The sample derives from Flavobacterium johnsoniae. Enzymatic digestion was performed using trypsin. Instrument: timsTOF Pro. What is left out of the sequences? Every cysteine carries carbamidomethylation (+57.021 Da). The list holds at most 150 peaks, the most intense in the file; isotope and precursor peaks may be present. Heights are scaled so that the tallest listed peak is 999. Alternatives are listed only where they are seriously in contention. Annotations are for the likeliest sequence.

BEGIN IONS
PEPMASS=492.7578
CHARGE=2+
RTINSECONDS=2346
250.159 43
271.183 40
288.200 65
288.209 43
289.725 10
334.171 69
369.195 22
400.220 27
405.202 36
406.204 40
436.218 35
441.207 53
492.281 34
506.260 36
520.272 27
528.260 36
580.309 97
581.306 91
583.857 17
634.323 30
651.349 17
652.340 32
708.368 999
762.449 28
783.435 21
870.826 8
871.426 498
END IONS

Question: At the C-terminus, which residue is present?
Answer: It is arginine (R).

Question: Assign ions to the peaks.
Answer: y2 (288.200) | b3 (334.171) | y3-NH3 (400.220) | y7^2+ (436.218) | y4 (580.309) | y5-NH3 (634.323) | y5 (651.349) | y6 (708.368) | y7 (871.426)

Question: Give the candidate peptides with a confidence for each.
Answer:
* IYGAYELR (probable, 90%)

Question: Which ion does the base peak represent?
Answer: Peak m/z 708.368 -> y6: the last 6 residues (GAYELR), charge 1+.

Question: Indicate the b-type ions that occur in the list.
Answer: b3.

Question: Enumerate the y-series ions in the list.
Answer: y2, y4, y5, y6 and y7.

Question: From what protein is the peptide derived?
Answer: Outer membrane transport energization protein TonB (SAMN05444388_11110, A0A1M5T6L6), residues 21 to 28; number of other genes with the same peptide: 1.